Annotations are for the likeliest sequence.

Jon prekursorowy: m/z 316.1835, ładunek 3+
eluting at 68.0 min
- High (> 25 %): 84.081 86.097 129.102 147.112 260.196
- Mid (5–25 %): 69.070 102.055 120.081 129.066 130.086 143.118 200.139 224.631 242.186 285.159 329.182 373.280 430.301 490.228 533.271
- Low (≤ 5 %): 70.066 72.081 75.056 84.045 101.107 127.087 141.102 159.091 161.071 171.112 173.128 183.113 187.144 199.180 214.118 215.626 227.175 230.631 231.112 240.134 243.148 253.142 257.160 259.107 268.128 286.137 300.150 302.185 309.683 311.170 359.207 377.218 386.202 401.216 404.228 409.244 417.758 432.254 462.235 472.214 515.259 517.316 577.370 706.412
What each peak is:
- y1 +K, 147.112
- y2 +L, 260.196
- y3 +L, 373.280
- y3(2+), 187.144
- y5(2+) +MN, 309.683
- b4, 329.182
- y1-H2O, 129.102
- y1-NH3, 130.086
- y2-H2O, 242.186
- b4-H2O, 311.170
- int. LG-CO, 143.118
- int. LG, 171.112
- int. LL-CO, 199.180
- int. LL, 227.175
- immonium K-NH3, 84.081
- immonium L/I, 86.097
- immonium K, 101.107
Peptide candidates:
#1 SALGMNLLK (confidence 0.85)
Modifications: none
Precursor mass error: -3.2 ppm
Intensity explained: 67%
Cleavages seen: 4 of 8

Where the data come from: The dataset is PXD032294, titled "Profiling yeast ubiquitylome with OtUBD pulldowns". Origin (species): Saccharomyces cerevisiae. Sample conditions: material: whole cell lysate, affinity pulldown eluate; medium: YPD; time: mid-exponential phase. Peptides were generated by digestion with trypsin. Data acquired on Q Exactive.